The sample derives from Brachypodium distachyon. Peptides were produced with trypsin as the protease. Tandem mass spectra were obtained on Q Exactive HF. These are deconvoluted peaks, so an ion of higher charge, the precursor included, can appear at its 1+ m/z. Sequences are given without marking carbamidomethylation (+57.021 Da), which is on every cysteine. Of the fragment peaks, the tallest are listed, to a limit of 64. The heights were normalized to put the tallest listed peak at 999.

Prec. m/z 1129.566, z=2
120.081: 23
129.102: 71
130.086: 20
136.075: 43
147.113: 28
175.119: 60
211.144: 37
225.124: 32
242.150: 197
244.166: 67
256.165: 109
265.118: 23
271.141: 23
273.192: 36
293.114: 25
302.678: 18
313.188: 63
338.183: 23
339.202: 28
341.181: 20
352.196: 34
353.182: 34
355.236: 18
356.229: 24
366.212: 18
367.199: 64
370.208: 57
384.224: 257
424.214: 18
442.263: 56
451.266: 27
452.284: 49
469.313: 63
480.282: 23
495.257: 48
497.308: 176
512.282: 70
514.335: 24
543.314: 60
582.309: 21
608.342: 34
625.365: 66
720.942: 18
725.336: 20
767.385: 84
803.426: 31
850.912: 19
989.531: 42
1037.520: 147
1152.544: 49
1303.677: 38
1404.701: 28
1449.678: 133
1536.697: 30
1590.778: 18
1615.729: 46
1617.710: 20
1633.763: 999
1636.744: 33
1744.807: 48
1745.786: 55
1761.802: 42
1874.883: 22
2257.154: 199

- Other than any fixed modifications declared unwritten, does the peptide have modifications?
  No reportable modification.

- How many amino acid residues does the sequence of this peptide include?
  It has 21 residues.

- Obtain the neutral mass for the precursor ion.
  Take the m/z, subtract 1.00728, multiply what remains by 2, and you get 2257.117 Da.

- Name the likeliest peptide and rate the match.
  AAIQLQPSPAEDGNVGQMLYR (confidence 0.99)

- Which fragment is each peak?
  y1 = 175.12 | y2 = 338.18 | y3 = 451.27 | y4 = 582.31 | y6 = 767.39 | y9 = 1037.52 | y10 = 1152.54 | y13 = 1449.68 | y13 2+ = 725.34 | y14 = 1536.70 | y15 = 1633.76 | y16 = 1761.80 | b3 = 256.17 | b4 = 384.22 | b5 = 497.31 | b6 = 625.37 | y16-NH3 = 1744.81 | b4-H2O = 366.21 | b4-NH3 = 367.20 | b5-NH3 = 480.28 | b6-NH3 = 608.34 | a4 = 356.23 | a5 = 469.31 | internal IQ = 242.15 | internal GNV = 271.14 | internal AIQ = 313.19 | internal LQP = 339.20 | internal PSPA = 353.18 | internal IQL = 355.24 | internal QLQ = 370.21 | Y immonium = 136.08

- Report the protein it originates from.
  AB hydrolase-1 domain-containing protein (LOC100826721, I1J2I2), residues 85 to 105.

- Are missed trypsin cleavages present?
  There are none.